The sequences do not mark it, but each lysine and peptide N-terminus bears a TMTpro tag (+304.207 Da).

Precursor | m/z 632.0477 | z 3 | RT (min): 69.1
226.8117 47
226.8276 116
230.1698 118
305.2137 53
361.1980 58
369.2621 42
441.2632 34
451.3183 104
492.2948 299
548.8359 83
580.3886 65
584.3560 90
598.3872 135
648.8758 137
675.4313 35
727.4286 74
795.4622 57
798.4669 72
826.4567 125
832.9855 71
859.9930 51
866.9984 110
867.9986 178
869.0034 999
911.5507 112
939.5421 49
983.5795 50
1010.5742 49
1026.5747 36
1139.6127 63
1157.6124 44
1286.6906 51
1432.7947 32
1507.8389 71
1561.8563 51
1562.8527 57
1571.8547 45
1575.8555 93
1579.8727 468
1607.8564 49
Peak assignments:
mz,ion
305.2137,whole tag
369.2621,b(1)^2
451.3183,y(1)
492.2948,b(3)^2
548.8359,b(4)^2
584.3560,b(5)^2
598.3872,y(2)
648.8758,b(6)^2
727.4286,y(3)
798.4669,y(4)
911.5507,y(5)
983.5795,b(3)
1026.5747,y(6)
1139.6127,y(7)-H2O
1157.6124,y(7)
Interpretation: KMDLAEFK
Confidence: confident
Lower-ranked matches: none
Mods: only the fixed ones
Chemical formula: C68[13C]21H147N13[15N]6O22S
Monoisotopic mass: 1893.1215 Da
Mass error: -0.1 ppm
Explained intensity: 31%
Bonds covered: 7 of 7
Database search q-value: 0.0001

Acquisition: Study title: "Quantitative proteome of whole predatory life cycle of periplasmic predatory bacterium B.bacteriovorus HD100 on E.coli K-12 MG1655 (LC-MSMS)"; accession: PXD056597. The specimen is from Bdellovibrio bacteriovorus HD100. Experimental condition: strain: HD100 and K-12 MG1655; material: cell pellet; genotype: wild type; medium: Ca/HEPES buffer. Proteolytic enzyme: trypsin. The spectra were recorded on Orbitrap Fusion Lumos.